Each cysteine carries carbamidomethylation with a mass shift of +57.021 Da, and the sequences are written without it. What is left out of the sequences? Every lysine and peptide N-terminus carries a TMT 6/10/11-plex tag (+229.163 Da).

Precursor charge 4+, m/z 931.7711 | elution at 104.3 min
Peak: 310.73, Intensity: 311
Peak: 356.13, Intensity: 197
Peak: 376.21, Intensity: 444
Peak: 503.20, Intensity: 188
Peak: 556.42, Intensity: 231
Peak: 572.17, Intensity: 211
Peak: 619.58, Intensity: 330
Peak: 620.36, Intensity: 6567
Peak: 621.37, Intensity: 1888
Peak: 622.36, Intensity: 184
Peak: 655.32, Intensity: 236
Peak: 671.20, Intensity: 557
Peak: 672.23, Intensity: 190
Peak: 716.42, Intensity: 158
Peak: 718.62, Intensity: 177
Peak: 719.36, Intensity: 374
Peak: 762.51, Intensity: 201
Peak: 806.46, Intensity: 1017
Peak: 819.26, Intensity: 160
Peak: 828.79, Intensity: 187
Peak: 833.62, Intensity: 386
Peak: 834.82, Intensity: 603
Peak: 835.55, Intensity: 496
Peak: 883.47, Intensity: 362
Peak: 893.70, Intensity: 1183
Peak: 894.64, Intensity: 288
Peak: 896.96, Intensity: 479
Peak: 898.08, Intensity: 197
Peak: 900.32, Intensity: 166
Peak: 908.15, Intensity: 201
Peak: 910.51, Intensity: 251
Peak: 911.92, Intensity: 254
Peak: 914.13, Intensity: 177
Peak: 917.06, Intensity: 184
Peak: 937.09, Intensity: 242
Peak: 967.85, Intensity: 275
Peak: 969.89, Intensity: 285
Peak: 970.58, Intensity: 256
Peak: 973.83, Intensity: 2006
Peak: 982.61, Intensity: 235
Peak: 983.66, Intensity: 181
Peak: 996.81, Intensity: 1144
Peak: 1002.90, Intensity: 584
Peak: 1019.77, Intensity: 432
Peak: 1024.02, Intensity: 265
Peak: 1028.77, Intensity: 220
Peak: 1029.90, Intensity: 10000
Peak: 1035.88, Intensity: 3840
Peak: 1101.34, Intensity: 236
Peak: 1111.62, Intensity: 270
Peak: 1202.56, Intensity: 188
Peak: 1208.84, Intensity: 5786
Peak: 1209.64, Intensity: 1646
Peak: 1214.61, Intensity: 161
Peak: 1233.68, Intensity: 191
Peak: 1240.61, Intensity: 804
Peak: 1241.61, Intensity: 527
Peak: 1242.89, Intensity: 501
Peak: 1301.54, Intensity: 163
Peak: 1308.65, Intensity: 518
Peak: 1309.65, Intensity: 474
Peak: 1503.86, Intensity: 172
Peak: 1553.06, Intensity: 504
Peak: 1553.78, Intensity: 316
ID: VVNVEIVEEPVSYVSGEKPEEFSVPFK
Reliability: 99%
Could also be: -
PTMs: only the fixed ones | Elemental formula: C164[13C]12H274N33[15N]3O51 | Precursor error: +7.7 ppm | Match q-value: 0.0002 | Protein match: Synemin (SYNM, O15061) | Species: Homo sapiens | Order taken from the database: V1-I6, P10-S12, G16-E17, P19-F22, P25-F26
Annotated peaks: 1029.90 is b17 2+ | 620.36 is y3 | 1208.84 is b18 2+ | 621.37 is y3 iso1 | 893.70 is b14 2+ | 806.46 is y5 | 1240.61 is b9 | 1241.61 is b9 iso1 | 1308.65 is y9 | 1553.06 is b24 2+ | 1242.89 is y18 2+ | 376.21 is y1 | 1019.77 is y14 2+ | 833.62 is y10 2+ | 719.36 is y4 | 883.47 is b6 | 310.73 is y3 2+ | 969.89 is y13 2+ | 1111.62 is b8 | 937.09 is b15 2+ | 1101.34 is y15 2+ | 982.61 is b7 | 983.66 is b7 iso1

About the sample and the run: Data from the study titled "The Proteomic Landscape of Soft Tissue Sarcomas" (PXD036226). organism=Homo sapiens. The sample: material: formalin-fixed paraffin-embedded tumour tissue; clinical group: soft tissue sarcoma; mixed: 10 sarcoma patient samples plus pooled reference; fraction: high-pH fraction 05. Digestion was done with trypsin. Acquired on Orbitrap Fusion Lumos with CID. Fragment tolerance: 0.5 m/z.